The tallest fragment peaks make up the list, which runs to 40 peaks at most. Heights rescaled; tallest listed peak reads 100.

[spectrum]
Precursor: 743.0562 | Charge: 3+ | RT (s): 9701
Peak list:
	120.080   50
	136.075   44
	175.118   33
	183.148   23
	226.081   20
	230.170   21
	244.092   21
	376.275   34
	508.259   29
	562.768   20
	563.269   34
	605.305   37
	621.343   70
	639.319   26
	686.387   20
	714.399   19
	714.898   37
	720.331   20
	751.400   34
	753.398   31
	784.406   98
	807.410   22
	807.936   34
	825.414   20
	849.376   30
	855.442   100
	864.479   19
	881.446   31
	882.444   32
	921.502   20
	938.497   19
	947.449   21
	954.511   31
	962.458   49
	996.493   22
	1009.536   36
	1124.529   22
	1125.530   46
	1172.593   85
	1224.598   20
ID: (tmt)-DYIYAVTPLLEDALMDR
ID confidence: almost certain
Other candidates: none in contention
Modifications: a TMT 6/10/11-plex tag on the N-terminus | Chemical formula: C98[13C]4H160N21[15N]O31S | Precursor error: +1.0 ppm | Explained intensity: 47% | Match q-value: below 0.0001 | Protein match: Splicing factor 3b subunit 1 (SF3B1, A0ABI7YAB4) | Protein positions: 1178-1194 | Stretches of unproven order: D1-Y2, P8-L9, A13-D16
Fragment annotation:
175.118 y1
605.305 y5
720.331 y6
849.376 y7
962.458 y8
1172.593 y10
508.259 b2
621.343 b3
784.406 b4
855.442 b5
954.511 b6
136.075 immonium Y
230.170 tag ion

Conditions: Organism of origin: Felis catus. Sample details: material: kidney cortex. The peptides result from digestion with trypsin. Spectrometer: Orbitrap Fusion Lumos.